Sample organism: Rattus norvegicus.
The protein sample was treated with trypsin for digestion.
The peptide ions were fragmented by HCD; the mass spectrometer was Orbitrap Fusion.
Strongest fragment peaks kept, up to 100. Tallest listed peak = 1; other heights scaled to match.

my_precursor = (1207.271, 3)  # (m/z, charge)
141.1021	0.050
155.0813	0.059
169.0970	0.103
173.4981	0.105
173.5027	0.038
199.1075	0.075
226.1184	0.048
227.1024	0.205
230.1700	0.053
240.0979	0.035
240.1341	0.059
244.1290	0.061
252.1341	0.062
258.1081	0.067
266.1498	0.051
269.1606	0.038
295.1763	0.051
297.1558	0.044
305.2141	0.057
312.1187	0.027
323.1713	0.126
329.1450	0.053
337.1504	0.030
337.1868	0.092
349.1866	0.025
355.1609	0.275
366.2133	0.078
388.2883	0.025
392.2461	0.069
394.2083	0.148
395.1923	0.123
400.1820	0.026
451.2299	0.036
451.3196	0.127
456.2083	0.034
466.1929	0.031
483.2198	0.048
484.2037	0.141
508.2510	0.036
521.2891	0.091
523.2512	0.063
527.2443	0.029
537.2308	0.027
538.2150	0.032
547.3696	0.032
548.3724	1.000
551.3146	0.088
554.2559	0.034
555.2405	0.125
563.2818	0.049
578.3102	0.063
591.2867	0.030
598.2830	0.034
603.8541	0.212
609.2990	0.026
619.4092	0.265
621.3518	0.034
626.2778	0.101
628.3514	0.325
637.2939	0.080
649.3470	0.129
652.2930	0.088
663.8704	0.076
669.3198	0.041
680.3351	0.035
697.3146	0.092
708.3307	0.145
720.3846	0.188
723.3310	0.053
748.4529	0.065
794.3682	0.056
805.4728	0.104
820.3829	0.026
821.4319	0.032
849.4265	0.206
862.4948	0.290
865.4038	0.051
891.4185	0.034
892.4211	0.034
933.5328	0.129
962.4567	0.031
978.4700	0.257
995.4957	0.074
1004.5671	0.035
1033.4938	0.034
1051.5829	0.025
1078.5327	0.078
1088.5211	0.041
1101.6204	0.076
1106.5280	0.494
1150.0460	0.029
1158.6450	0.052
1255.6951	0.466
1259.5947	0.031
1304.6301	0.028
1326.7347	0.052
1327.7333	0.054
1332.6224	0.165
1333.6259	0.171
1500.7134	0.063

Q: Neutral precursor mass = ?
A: Take the m/z, subtract 1.00728, multiply what remains by 3, and you get 3618.791 Da.

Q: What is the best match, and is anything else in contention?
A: {"(tmtpro)-SEGAAEEQPEPAPAPEQEAAAPGPAAGGEAPK(tmtpro)": "99%"}

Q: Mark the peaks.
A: int PA-CO at 141.1021, int PG at 155.0813, int PA at 169.0970, int PE-CO at 199.1075, int QP at 226.1184, int PE at 227.1024, int EQ-H2O at 240.0979, int APA at 240.1341, int PGP at 252.1341, int EQ at 258.1081, int PAP at 266.1498, int AAPG at 297.1558, whole tag at 305.2141, int APGP at 323.1713, int QEA at 329.1450, int EQP-H2O at 337.1504, int PAPA at 337.1868, int EQP at 355.1609, y4-NH3++ at 366.2133, b1 at 392.2461, int PGPAA at 394.2083, int PEPA at 395.1923, int QEAA at 400.1820, int PGPAAG at 451.2299, y1 at 451.3196, int PAAGGE at 483.2198, int EEQP at 484.2037, b2 at 521.2891, int PAPEQ at 523.2512, y2 at 548.3724, y9++ at 551.3146, int PEQEA at 555.2405, int PEPAPA at 563.2818, b3 at 578.3102, y3 at 619.4092, a4 at 621.3518, int PEQEAA at 626.2778, y11++ at 628.3514, b4 at 649.3470, int PAPEQE at 652.2930, y12++ at 663.8704, b5 at 720.3846, y4 at 748.4529, y5 at 805.4728, a6 at 821.4319, b6 at 849.4265, y6 at 862.4948, y7 at 933.5328, b7 at 978.4700, y8 at 1004.5671, a8 at 1078.5327, b8-H2O at 1088.5211, y9 at 1101.6204, b8 at 1106.5280, y10 at 1158.6450, y11 at 1255.6951, a10 at 1304.6301, y12 at 1326.7347, y12 isotope at 1327.7333, b10 at 1332.6224, b10 isotope at 1333.6259, b12 at 1500.7134

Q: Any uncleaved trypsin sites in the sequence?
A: No missed sites.